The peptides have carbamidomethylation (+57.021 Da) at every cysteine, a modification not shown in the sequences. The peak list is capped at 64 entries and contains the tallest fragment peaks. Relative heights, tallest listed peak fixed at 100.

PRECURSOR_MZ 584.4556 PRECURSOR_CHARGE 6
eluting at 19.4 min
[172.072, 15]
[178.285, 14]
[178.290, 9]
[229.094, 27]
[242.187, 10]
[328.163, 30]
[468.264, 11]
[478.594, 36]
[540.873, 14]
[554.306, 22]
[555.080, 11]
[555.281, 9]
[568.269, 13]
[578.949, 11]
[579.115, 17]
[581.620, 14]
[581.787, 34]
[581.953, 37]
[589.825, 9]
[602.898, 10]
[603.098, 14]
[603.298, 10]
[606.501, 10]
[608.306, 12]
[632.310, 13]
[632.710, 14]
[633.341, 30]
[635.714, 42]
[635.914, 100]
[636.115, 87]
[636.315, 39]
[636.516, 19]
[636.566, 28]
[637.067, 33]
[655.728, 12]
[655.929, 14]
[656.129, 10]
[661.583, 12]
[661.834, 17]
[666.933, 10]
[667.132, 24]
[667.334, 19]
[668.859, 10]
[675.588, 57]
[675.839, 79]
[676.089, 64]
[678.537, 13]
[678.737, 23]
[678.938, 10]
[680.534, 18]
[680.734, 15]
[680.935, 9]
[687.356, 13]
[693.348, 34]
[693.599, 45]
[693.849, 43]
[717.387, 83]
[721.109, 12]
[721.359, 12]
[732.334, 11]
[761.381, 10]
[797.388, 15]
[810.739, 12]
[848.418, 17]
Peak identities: 172.072 = b2, 229.094 = b3, 328.163 = b4, 468.264 = y8(2+), 478.594 = y14(3+), 554.306 = y10(2+), 581.620 = prec-NH3(6+), 581.787 = prec-NH3(6+) isotope, 581.953 = prec-NH3(6+) 2nd isotope, 589.825 = y11(2+), 633.341 = y12(2+), 668.859 = y13(2+), 717.387 = y14(2+), 732.334 = b7, 761.381 = y22(3+), 848.418 = y24(3+)
Proposed sequence: NGGVFEQAGVNFSHVHGEAMPASATAHRPELAGR, probability 0.90
Mods: none
Molecular formula: C150H229N49O47S
Explained intensity: 26%
Bonds covered: 12 of 33
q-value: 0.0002
Source protein: Oxygen-dependent coproporphyrinogen-III oxidase (hemF, Q8XBI4)
Location: 51-84
Protein's organism: Escherichia coli

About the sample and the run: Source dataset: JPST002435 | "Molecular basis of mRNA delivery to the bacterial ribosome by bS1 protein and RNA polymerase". The material is from Escherichia coli. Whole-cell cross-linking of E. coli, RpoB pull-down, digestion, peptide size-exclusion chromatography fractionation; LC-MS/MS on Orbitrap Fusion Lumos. Recorded for this sample: fraction: peptide SEC fraction 6. Cleavage enzyme: trypsin. Instrument used: Orbitrap Fusion Lumos. Fragmentation used: HCD.